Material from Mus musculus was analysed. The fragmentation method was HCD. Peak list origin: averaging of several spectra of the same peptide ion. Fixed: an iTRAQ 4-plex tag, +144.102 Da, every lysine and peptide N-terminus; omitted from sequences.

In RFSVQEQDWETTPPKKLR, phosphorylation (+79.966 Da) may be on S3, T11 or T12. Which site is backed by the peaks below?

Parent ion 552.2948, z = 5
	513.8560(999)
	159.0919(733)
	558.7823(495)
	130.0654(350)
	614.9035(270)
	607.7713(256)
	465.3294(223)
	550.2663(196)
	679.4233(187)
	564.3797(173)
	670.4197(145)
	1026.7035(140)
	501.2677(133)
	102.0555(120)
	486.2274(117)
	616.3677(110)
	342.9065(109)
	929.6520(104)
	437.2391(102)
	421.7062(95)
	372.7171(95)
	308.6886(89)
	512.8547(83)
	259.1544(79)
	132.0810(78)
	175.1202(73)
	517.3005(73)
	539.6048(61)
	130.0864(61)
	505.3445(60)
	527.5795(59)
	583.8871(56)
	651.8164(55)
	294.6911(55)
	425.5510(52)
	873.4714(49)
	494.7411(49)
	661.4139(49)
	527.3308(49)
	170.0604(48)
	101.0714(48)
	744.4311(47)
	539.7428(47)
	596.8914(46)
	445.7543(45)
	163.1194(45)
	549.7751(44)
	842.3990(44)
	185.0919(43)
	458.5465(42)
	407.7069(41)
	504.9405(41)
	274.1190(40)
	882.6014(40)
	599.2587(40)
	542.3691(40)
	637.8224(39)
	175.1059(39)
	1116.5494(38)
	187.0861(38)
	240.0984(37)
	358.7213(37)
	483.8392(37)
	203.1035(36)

Site assignment: S3 (RFS(+79.97)VQEQDWETTPPKKLR). S3 accounts for b8++ at 607.7713, y8++ at 614.9035 and y9++ at 679.4233, which T11 cannot do. Looking at b8++ at 607.7713, y8++ at 614.9035 and y9++ at 679.4233, the match is with S3, not with T12.

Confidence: 99%
Peaks accounted for:
ion	m/z
immonium Q	101.0714
immonium E	102.0555
immonium W	159.0919
int(TT-CO)	175.1059
y1	175.1202
int(TT-H2O)	185.0919
int(TT)	203.1035
b3-H3PO4++	259.1544
b4-H3PO4++	308.6886
y6+++	342.9065
b5-H3PO4++	372.7171
b5++	421.7062
b6-H3PO4++	437.2391
y5++	465.3294
b6++	486.2274
b7-H3PO4++	501.2677
y6-NH3++	505.3445
y6++	513.8560
b3-H3PO4	517.3005
b8-H3PO4++	558.7823
y7++	564.3797
b8-NH3++	599.2587
b8++	607.7713
y8++	614.9035
b4-H3PO4	616.3677
b9-H3PO4++	651.8164
y9-H2O++	670.4197
y9++	679.4233
b5-H3PO4	744.4311
b5	842.3990
b6-H3PO4	873.4714
y5	929.6520
y6	1026.7035
b8-H3PO4	1116.5494